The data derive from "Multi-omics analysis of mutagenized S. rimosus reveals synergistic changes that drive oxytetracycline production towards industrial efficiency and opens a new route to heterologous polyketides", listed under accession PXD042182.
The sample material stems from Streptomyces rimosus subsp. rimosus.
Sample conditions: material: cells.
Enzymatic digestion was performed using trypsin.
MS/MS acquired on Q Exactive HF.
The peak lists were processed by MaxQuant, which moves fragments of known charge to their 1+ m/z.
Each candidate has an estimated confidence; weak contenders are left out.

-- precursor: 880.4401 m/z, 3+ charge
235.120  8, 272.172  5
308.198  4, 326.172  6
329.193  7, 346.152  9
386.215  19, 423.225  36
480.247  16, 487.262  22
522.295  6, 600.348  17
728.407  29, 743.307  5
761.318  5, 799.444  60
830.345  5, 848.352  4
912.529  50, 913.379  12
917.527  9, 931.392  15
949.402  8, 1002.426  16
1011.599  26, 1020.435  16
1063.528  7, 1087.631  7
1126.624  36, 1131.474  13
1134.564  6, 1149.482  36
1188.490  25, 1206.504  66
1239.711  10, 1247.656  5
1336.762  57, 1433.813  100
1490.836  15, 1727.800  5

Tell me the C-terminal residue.
Arginine, i.e. R.

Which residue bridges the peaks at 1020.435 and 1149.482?
Gap: 129.047 | Match: glutamate (E) | Residue mass: 129.043

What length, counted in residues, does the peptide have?
Number of residues: 26.

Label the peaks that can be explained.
{"y2 +PR": 272.172, "y3 +G": 329.193, "y4 +G": 386.215, "y5 +T": 487.262, "y6 +L": 600.348, "y7 +Q": 728.407, "y8 +A": 799.444, "y9 +L": 912.529, "y10 +V": 1011.599, "y11 +D": 1126.624, "y12 +L": 1239.711, "y13 +P": 1336.762, "y14 +P": 1433.813, "y15 +G": 1490.836, "b2 +HP": 235.120, "b7": 761.318, "b8 +S": 848.352, "b9 +T": 949.402, "b10 +A": 1020.435, "b11 +E": 1149.482, "b12 +G": 1206.504, "b17": 1727.800, "b3-H2O": 346.152, "b7-H2O": 743.307, "b8-H2O": 830.345, "b9-H2O": 931.392, "b10-H2O": 1002.426, "b11-H2O": 1131.474, "b12-H2O": 1188.490, "internal PPL": 308.198, "internal PLD": 326.172, "internal PPLD": 423.225, "internal PPLDV": 522.295}

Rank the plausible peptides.
HPEGPQDSTAEGPPLDVLAQLTGGPR
Probability: 99%
Alternative assignments: -

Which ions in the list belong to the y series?
y2, y3, y4, y5, y6, y7, y8, y9, y10, y11, y12, y13, y14 and y15.

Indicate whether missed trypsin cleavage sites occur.
No, none.

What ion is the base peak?
For m/z 1433.813, the assignment is y14: the last 14 residues (PPLDVLAQLTGGPR), charge 1+.

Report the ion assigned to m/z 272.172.
What appears at m/z 272.172 is y2, namely the last 2 residues (PR), charge 1+.